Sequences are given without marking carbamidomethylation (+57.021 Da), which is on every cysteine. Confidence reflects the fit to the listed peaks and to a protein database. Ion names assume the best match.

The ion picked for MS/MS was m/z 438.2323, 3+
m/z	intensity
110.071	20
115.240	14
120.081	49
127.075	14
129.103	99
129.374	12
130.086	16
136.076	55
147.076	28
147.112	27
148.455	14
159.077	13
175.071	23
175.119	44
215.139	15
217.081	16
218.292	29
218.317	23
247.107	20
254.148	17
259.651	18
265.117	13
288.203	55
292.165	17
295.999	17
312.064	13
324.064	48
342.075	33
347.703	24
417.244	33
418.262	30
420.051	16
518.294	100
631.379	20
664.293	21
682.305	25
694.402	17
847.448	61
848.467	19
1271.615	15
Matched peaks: 175.119 (y1), 288.203 (y2), 417.244 (y3), 518.294 (y4), 259.651 (y4 2+), 631.379 (y5), 847.448 (y7), 175.071 (b2), 682.305 (b6), 664.293 (b6-H2O), 147.076 (a2), 215.139 (IT internal), 217.081 (SE internal), 292.165 (YK internal), 136.076 (immonium Y)
Candidates, best first:
1. SSYKSEITELR - 99%
Modified residues: none
Precursor mass error: +6.1 ppm
Matched intensity: 47%
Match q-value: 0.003
Precursor neutral mass: 1311.675 Da
Specificity: one end was not made by the enzyme
Order taken from the database: Y3-K4, S5-E6

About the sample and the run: Sampled organism(s): Homo sapiens. The sample was digested using trypsin. Fragment spectra were generated by HCD and measured on Q Exactive.